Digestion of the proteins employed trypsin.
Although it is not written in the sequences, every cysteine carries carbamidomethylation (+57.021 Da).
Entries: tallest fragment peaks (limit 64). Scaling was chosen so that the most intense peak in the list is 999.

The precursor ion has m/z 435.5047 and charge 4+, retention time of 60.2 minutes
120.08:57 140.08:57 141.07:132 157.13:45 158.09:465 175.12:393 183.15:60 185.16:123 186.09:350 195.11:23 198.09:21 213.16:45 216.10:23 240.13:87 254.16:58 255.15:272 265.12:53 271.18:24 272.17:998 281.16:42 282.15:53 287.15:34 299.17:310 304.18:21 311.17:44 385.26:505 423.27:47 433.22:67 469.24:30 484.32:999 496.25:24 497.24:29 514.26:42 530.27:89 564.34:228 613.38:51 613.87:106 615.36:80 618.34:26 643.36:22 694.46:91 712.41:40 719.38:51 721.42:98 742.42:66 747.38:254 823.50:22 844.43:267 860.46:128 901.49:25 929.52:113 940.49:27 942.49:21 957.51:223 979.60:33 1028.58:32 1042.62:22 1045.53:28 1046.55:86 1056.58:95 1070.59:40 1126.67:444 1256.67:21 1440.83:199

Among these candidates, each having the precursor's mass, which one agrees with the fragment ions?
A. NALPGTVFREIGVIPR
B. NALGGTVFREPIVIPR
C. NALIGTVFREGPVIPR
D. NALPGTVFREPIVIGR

B
Totals of matched b and y ions: 8 for A, 14 for B, 8 for C and 4 for D.

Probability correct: 99%
Identified fragments: 158.09 = a2, 175.12 = y1, 185.16 = int(IV-CO), 186.09 = b2, 198.09 = int(GGT-H2O), 213.16 = int(IV), 216.10 = int(GGT), 255.15 = y2-NH3, 271.18 = a3, 272.17 = y2, 281.16 = b3-H2O, 282.15 = b3-NH3, 299.17 = b3, 304.18 = int(FR), 385.26 = y3, 433.22 = int(FRE), 484.32 = y4, 496.25 = b6-H2O, 514.26 = b6, 530.27 = int(FREP), 613.38 = y10^2, 694.46 = y6, 712.41 = y13-NH3^2, 823.50 = y7, 979.60 = y8, 1045.53 = b10, 1126.67 = y9, 1440.83 = y13